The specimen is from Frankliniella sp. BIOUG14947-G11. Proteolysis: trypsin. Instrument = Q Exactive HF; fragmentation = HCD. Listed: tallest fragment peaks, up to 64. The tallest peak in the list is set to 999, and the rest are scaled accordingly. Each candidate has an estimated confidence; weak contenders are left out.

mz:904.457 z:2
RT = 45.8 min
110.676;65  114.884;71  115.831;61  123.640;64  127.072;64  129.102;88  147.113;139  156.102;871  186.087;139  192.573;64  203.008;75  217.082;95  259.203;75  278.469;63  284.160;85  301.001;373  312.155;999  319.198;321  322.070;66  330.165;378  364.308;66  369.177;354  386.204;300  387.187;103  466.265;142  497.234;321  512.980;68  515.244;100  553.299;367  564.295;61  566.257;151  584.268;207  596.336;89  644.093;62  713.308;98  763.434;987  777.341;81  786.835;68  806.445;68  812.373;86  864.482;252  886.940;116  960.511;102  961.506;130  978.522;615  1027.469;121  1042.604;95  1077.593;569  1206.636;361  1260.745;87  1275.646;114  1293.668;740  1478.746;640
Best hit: EK[+72.0211]GQSEVNTPLSFTAK - 0.90
Chemical formula: C78H126N20O29
Calculated monoisotopic mass: 1806.9000 Da
Intensity explained: 75%
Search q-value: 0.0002
Measured neutral mass: 1806.899 Da
Labelled peaks:
| m/z | ion |
|---|---|
| 147.113 | y1 |
| 319.198 | y3 |
| 466.265 | y4 |
| 553.299 | y5 |
| 763.434 | y7 |
| 864.482 | y8 |
| 978.522 | y9 |
| 1077.593 | y10 |
| 1206.636 | y11 |
| 1293.668 | y12 |
| 1478.746 | y14 |
| 330.165 | b2 |
| 387.187 | b3 |
| 515.244 | b4 |
| 129.102 | y1-18 |
| 960.511 | y9-18 |
| 961.506 | y9-17 |
| 1275.646 | y12-18 |
| 312.155 | b2-18 |
| 369.177 | b3-18 |
| 497.234 | b4-18 |
| 584.268 | b5-18 |
| 713.308 | b6-18 |
| 812.373 | b7-18 |
| 1027.469 | b9-18 |
| 186.087 | GQ internal |
| 217.082 | SE internal |
| 386.204 | K[+72.0211]GQ internal |